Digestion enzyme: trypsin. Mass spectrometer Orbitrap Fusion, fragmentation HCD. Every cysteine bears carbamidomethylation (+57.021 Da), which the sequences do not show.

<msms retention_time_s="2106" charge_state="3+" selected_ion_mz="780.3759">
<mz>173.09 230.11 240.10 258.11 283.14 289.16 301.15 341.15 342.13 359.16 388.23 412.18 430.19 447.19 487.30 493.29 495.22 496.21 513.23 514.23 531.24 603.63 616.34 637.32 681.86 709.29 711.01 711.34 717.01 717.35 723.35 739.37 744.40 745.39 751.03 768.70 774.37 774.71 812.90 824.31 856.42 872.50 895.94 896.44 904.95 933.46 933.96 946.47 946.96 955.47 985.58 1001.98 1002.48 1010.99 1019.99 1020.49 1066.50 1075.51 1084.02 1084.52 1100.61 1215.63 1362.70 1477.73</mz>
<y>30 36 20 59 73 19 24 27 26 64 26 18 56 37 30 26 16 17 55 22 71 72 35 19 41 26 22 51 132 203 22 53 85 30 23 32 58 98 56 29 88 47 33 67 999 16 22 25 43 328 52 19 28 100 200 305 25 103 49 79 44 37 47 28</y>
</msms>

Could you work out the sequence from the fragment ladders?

Precursor at m/z 780.3759 and 3+, hence neutral mass 2338.106 Da.

y series | from C-terminus | start H2O + H+ (19.018):
y2 289.16: +270.14 = maybe N + R; order not shown
y3 388.23: +99.07 = V
y4 487.30: +99.07 = V
y5 616.34: +129.04 = E
y6 744.40: +128.06 = Q
y7 872.50: +128.10 = K
y8 985.58: +113.08 = L/I
y9 1100.61: +115.03 = D
y10 1215.63: +115.02 = D
y11 1362.70: +147.07 = F
y12 1477.73: +115.03 = D
Beyond the last y ion, up to the whole peptide (MH+): 861.38 = an open gap

b series, N-terminal end first, starting from the mass of a proton (1.007):
b2 173.09: +172.08 = maybe A + T; order not shown
b3 301.15: +128.06 = Q
b4 430.19: +129.04 = E
b5 531.24: +101.05 = T

Joining the ladders at b 531.24 and y 1477.73: 331.15 = an open gap

Sequence with mass gaps: (172.08 Da)QET(331.15 Da)DFDDLKQEVV(270.14 Da). L stands for leucine or isoleucine, which have the same mass.

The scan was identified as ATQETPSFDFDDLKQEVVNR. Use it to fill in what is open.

172.08 = AT (calculated 172.085)
331.15 = PSF (calculated 331.153)
270.14 = NR (calculated 270.144)
Its calculated mass is 2338.108 Da, and the precursor gives 2338.106.

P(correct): 0.99
Interpreted peaks:
b_2 173.09
int TQ 230.11
int QE-H2O 240.10
int QE 258.11
b_3-H2O 283.14
y_2 289.16
b_3 301.15
int TQE-H2O 341.15
int TQE 359.16
y_3 388.23
b_4-H2O 412.18
b_4 430.19
int PSFD 447.19
y_4 487.30
y_8^2 493.29
b_5-H2O 513.23
b_5 531.24
y_5 616.34
y_11^2 681.86
int PSFDFD 709.29
y_12^2 739.37
y_6 744.40
precursor-H2O^3 774.37
precursor-NH3^3 774.71
y_13^2 812.90
y_14^2 856.42
y_7 872.50
y_15-H2O^2 895.94
y_15-NH3^2 896.44
y_15^2 904.95
y_16-H2O^2 946.47
y_16-NH3^2 946.96
y_16^2 955.47
y_8 985.58
y_17-H2O^2 1010.99
y_17^2 1019.99
y_17^2 M+1 1020.49
y_18-NH3^2 1075.51
y_18^2 1084.02
y_18^2 M+1 1084.52
y_9 1100.61
y_10 1215.63
y_11 1362.70
y_12 1477.73